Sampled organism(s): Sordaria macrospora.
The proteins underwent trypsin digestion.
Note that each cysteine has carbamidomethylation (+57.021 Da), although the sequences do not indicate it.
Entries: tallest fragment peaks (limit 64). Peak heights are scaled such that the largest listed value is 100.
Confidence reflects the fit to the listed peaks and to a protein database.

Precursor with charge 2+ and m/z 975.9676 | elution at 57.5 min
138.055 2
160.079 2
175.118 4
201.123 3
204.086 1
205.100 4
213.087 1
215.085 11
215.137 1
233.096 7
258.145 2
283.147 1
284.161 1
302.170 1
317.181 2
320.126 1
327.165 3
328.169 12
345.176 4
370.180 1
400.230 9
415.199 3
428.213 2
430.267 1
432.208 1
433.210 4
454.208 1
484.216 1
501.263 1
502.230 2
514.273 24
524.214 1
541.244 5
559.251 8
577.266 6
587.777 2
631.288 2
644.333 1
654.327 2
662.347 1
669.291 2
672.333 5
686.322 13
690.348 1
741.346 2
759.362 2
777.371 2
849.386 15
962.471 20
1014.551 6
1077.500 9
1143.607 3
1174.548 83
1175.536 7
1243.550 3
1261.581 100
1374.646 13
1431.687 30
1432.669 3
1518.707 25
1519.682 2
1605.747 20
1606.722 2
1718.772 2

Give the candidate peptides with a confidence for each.
MTLSSGISPDLYGDNPQR (prob. 99%)

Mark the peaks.
y1 +R	175.118
y3 +PQ	400.230
y4 +N	514.273
y6 +GD	686.322
y7 +Y	849.386
y8 +L	962.471
y9 +D	1077.500
y10 +P	1174.548
y10 2+	587.777
y11 +S	1261.581
y11 2+	631.288
y12 +I	1374.646
y13 +G	1431.687
y14 +S	1518.707
y15 +S	1605.747
b2 +MT	233.096
b4 +LS	433.210
b6 +SG	577.266
b7 +I	690.348
b8 +S	777.371
y6-NH3	669.291
b2-H2O	215.085
b3-H2O	328.169
b4-H2O	415.199
b5-H2O	502.230
b6-H2O	559.251
b7-H2O	672.333
b8-H2O	759.362
a2	205.100
internal-LS	201.123
internal-PD	213.087
internal-TL	215.137
internal-SGI	258.145
internal-TLS-H2O	284.161
internal-TLS	302.170
internal-LSSG	345.176

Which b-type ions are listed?
b2, b4, b6, b7 and b8.